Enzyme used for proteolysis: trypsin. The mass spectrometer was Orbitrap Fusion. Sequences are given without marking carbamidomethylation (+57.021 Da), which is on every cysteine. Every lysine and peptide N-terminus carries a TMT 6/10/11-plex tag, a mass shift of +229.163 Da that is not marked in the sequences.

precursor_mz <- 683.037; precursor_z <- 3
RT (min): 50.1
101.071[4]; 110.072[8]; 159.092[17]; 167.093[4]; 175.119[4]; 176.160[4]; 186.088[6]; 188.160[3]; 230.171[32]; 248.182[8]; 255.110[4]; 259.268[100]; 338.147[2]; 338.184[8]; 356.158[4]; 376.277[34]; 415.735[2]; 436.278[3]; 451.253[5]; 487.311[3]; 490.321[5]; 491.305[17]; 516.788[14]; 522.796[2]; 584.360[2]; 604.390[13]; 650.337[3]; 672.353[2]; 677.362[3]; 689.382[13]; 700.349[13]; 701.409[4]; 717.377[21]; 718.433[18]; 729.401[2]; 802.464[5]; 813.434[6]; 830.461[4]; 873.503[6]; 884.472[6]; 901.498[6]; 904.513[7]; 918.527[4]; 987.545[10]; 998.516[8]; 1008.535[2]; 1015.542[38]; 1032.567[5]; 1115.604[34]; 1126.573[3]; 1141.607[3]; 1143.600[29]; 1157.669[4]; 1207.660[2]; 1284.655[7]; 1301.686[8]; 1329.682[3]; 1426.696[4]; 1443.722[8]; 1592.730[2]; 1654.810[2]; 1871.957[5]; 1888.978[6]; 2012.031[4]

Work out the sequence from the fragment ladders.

A neutral mass of 2046.089 Da follows from the precursor at m/z 683.037 with charge 3+.

y ions read from the C-terminal end; the starting point is water plus a proton (19.018):
y1 376.277: +357.259 = K(+229.16)
y2 491.305: +115.028 = D
y3 604.390: +113.085 = L/I
y4 718.433: +114.043 = N
y5 904.513: +186.080 = W
y6 1032.567: +128.054 = Q
From the last y ion to the intact peptide (MH+): 1014.53 = an unassigned stretch

With a proton (1.007) as the starting point, the b ladder from the N-terminus reads:
b? 717.377: +716.370 = an unassigned stretch
b? 830.461: +113.084 = L/I
b? 901.498: +71.037 = A
b? 1015.542: +114.044 = N
b? 1143.600: +128.058 = Q
b? 1329.682: +186.082 = W
b? 1443.722: +114.040 = N
Step from the final b ion to the whole peptide (MH+ - H2O): 585.36 = an unassigned stretch

Combined: [gap 716.370]LANQWNLDK. These steps give only the mass of each gap. L = Leu or Ile.

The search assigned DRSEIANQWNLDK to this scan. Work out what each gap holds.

716.370: [+229.1629]-DRSE, 716.366 by calculation
Total: 2046.090 Da calculated, 2046.089 Da from the precursor.

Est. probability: 99%
Interpreted peaks: y1 +K = 376.277, y2 +D = 491.305, y3 +L = 604.390, y4 +N = 718.433, y5 +W = 904.513, y6 +Q = 1032.567, y6^2 = 516.788, b4 = 717.377, b5 +I = 830.461, b5^2 = 415.735, b6 +A = 901.498, b6^2 = 451.253, b7 +N = 1015.542, b8 +Q = 1143.600, b9 +W = 1329.682, b10 +N = 1443.722, y4-17 = 701.409, b4-17 = 700.349, b5-17 = 813.434, b6-17 = 884.472, b7-17 = 998.516, b8-17 = 1126.573, b10-17 = 1426.696, b12-17 = 1654.810, a4 = 689.382, a5 = 802.464, a6 = 873.503, a7 = 987.545, a8 = 1115.604, a9 = 1301.686, precursor-17^3 = 677.362, internal AN = 186.088, imm Q = 101.071, imm W = 159.092, whole tag = 230.171